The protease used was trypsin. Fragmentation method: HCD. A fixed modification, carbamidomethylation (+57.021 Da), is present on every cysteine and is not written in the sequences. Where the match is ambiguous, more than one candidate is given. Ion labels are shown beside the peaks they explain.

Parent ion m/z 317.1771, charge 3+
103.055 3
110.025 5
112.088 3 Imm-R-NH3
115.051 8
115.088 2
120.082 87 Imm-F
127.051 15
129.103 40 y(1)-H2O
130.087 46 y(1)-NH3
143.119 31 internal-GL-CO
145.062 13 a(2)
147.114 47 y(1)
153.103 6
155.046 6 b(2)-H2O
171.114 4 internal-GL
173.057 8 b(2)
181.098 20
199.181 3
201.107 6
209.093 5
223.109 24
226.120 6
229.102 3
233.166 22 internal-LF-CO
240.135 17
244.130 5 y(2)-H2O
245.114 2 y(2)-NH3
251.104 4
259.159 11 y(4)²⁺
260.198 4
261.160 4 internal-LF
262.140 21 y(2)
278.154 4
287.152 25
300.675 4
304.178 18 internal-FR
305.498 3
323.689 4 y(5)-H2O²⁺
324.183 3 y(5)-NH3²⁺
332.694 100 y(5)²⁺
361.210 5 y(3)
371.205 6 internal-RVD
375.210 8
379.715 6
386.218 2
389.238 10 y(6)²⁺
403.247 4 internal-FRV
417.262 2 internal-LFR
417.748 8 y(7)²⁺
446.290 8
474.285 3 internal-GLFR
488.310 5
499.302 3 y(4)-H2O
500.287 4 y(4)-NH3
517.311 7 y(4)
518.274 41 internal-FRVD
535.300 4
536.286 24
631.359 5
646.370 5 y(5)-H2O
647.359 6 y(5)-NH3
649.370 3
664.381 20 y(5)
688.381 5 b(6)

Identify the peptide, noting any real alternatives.
DGLFRVDK
How sure: confident